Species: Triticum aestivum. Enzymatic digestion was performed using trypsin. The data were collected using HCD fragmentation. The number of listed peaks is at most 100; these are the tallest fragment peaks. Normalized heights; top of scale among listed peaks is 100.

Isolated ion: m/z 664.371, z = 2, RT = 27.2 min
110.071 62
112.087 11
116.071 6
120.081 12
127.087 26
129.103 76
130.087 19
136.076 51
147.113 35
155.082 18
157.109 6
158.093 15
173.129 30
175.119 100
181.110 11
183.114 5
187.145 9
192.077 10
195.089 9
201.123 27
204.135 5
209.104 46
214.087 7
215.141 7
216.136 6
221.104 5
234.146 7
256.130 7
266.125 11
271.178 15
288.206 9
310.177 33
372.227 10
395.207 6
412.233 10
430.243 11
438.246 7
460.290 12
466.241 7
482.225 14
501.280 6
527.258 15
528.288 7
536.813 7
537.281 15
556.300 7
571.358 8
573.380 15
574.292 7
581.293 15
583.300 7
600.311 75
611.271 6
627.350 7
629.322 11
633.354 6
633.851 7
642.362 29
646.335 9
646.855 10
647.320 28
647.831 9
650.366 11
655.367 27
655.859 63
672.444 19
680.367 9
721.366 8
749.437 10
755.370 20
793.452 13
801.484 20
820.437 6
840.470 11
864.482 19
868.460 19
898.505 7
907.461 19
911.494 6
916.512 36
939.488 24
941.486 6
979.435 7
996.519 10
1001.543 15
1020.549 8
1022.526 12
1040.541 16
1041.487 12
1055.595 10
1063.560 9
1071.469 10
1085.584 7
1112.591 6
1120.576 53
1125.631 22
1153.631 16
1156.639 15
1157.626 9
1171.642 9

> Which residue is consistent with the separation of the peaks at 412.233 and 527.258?
The spacing comes out at 115.025. That corresponds to aspartate (D), residue mass 115.027.

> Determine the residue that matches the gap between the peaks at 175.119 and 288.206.
Delta = 113.087; match: leucine or isoleucine (L/I) (residue mass 113.084).

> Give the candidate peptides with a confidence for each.
- GPTRDEVIATLR (confidence 0.99)

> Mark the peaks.
y1 = 175.119, prec-NH3 2+ = 655.859, y8 = 916.512, prec-H2O 2+ = 655.367, a2 = 127.087, b9 = 939.488, a11 = 1125.631, b7 = 755.370, y7 = 801.484, y6 = 672.444, b8 = 868.460, b2 = 155.082, b11 = 1153.631, b10 = 1040.541, y1-NH3 = 158.093, y2-NH3 = 271.178, b5 = 527.258, y10-NH3 = 1156.639, y5 = 573.380, y4 = 460.290, b10-H2O = 1022.526, immonium R-NH3 = 112.087, b4 = 412.233, y9-NH3 = 1055.595, y3-NH3 = 372.227, y2 = 288.206, y9 2+ = 536.813, y8-H2O = 898.505, y11-NH3 2+ = 627.350, b3 = 256.130, y1-H2O = 157.109, b4-NH3 = 395.207, a9 = 911.494
Probably co-isolated: AHGGVSVFGGVGER (2+, m/z 664.84): b2 = 209.104, b3 = 266.125, y6 = 574.292, y7 = 721.366, y8 = 820.437, y9 = 907.461, y11 = 1063.560, y12 = 1120.576